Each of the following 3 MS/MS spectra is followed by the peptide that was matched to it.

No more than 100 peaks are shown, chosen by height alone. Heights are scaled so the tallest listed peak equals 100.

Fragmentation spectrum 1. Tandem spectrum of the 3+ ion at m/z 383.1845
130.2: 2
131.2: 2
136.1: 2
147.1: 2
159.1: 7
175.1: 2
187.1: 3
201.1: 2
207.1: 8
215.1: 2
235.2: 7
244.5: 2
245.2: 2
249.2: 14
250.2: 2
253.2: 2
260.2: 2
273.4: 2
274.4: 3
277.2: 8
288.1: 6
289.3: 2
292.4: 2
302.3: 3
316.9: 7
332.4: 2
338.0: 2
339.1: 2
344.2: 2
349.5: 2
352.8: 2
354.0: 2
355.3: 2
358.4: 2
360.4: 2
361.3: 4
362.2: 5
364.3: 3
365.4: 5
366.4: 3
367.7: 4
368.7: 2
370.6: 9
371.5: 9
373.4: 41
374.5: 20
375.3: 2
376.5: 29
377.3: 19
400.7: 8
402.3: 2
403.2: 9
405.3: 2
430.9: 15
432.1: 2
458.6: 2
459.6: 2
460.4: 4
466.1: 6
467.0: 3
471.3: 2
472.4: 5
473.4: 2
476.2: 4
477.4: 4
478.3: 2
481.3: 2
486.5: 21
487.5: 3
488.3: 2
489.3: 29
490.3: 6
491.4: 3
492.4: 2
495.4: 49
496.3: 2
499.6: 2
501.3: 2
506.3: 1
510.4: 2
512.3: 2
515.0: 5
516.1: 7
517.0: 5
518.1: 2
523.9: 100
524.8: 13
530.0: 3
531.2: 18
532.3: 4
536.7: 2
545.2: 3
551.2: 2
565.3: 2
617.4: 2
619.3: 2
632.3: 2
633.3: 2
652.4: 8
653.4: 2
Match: TGEDISNFHK, almost certain
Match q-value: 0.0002
Order not fixed by the main ion series: N7-H9
Annotation:
- 523.9: y9^2+
- 495.4: y8^2+
- 373.4: y6^2+
- 486.5: y8-18^2+
- 430.9: y7^2+
- 249.2: y6^3+
- 403.2: b4
- 159.1: b2
- 288.1: b3
- 545.2: y4
- 632.3: y5
- 147.1: y1

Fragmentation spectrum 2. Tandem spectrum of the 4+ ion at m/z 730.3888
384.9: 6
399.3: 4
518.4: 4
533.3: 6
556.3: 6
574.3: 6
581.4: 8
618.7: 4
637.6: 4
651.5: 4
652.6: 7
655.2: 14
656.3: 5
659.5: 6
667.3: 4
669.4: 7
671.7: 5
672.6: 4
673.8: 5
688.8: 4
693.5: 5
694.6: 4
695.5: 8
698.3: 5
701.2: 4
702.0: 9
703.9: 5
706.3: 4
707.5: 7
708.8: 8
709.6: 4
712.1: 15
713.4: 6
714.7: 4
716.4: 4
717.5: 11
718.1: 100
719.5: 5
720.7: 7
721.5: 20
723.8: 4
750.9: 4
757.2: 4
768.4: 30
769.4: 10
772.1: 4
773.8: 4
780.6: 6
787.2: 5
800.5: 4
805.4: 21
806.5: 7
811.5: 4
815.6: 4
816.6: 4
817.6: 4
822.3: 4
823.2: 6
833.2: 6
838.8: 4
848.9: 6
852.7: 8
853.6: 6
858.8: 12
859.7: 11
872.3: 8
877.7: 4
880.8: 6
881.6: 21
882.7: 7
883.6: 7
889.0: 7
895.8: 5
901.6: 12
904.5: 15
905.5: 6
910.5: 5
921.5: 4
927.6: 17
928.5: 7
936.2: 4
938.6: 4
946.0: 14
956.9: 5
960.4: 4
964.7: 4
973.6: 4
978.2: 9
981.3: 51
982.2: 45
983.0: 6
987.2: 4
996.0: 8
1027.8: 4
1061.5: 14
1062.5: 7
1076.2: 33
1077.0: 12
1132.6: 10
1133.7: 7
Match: RQTPADVPVTPIQVDIKNPEDYVAPR, almost certain
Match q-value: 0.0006
Order not fixed by the main ion series: R1-D6, P8-T10, P11-V14, D15-R26
Annotation:
- 718.1: y19^3+
- 1076.2: y19^2+
- 768.4: b7
- 927.6: y16^2+
- 769.4: b7 isotope
- 978.2: y17^2+ or b18-18^2+
- 708.8: y12^2+
- 669.4: b6

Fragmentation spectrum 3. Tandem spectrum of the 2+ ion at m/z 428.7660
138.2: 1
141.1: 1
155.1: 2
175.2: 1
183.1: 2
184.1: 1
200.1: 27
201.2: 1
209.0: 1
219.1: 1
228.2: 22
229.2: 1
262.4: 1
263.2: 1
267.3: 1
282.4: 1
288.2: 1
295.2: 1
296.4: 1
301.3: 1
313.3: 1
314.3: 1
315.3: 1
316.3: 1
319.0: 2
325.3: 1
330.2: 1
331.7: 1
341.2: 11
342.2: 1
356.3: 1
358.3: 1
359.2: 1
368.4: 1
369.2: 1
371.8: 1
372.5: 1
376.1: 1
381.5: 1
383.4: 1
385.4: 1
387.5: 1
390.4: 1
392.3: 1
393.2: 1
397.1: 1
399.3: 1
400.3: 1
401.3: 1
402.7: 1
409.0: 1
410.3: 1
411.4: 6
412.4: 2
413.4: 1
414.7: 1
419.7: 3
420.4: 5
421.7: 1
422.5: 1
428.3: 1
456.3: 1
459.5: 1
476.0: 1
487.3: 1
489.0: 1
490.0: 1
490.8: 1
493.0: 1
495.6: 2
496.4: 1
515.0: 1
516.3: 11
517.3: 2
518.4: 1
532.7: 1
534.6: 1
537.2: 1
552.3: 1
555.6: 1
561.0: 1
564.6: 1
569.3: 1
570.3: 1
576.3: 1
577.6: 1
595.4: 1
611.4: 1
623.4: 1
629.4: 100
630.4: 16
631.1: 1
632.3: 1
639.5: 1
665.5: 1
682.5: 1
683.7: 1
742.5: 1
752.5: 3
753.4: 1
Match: NIIDLIR, almost certain
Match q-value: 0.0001
Order not fixed by the main ion series: N1-I2, D4-R7
Annotation:
- 629.4: y5
- 200.1: a2
- 228.2: b2
- 630.4: y5 isotope
- 516.3: y4
- 341.2: b3
- 419.7: prec-18^2+
- 517.3: y4 isotope

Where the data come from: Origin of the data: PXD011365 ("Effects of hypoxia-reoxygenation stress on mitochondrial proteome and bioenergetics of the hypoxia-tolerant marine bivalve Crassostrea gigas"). Biological source: Magallana gigas. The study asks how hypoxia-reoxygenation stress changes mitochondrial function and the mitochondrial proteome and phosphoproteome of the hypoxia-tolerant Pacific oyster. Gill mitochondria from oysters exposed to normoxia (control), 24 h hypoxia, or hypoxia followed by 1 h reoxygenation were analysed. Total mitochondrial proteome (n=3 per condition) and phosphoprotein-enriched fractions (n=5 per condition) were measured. Digestion: trypsin. Fragments were measured at unit resolution, so match them within 0.5 m/z.